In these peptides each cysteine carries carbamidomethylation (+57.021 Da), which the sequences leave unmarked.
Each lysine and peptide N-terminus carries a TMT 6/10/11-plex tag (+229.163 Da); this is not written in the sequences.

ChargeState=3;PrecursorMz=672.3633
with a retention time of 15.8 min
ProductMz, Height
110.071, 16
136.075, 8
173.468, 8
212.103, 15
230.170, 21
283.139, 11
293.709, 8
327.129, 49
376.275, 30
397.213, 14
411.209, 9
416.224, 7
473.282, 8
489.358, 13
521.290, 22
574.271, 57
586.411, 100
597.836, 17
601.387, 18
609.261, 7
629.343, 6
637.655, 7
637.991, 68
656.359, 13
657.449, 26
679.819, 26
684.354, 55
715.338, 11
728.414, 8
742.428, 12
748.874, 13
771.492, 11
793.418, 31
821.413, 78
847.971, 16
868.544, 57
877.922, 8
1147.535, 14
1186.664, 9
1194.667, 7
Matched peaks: 376.275 y1 +K, 489.358 y2 +L, 586.411 y3 +P, 293.709 y3++, 657.449 y4 +A, 771.492 y5 +N, 868.544 y6 +P, 1194.667 y10, 597.836 y10++, 521.290 b2 +YQ, 684.354 b3 +Y, 821.413 b4 +H, 411.209 b4++, 1147.535 b8, 574.271 b8++, 679.819 b10++ +PN, 715.338 b11++ +A, 656.359 a3, 793.418 a4, 212.103 int(PN), 283.139 int(PNA), 327.129 int(DPN), 110.071 imm. H, 136.075 imm. Y, 230.170 cleaved tag
Top hit: YQYHPGGDPNAPLK, confident
Mods: only the fixed ones; Theoretical neutral mass: 2014.0678 Da; Precursor mass error: +0.1 ppm; Share of listed intensity explained: 77%; Cleavages seen: 9 of 13; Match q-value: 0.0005; From protein: Uncharacterized protein (CTHT_0012320, G0S147); Protein's organism: Chaetomium thermophilum; Precursor neutral mass: 2014.068 Da; Order not shown by the fragments: Y1-Q2, P5-D8

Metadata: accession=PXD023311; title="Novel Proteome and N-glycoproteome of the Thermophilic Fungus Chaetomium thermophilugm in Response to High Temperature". The sample was obtained from Thermochaetoides thermophila. Conditions of this sample: strain: CGMCC 3.17990; material: mycelium; medium: CCM medium; time: 3 days growth; temperature: 30, 50 and 55 °C mixed in one TMT set; fraction: 5. Proteolysis: trypsin. Peptides were fragmented with HCD and the spectra were recorded on Q Exactive Plus.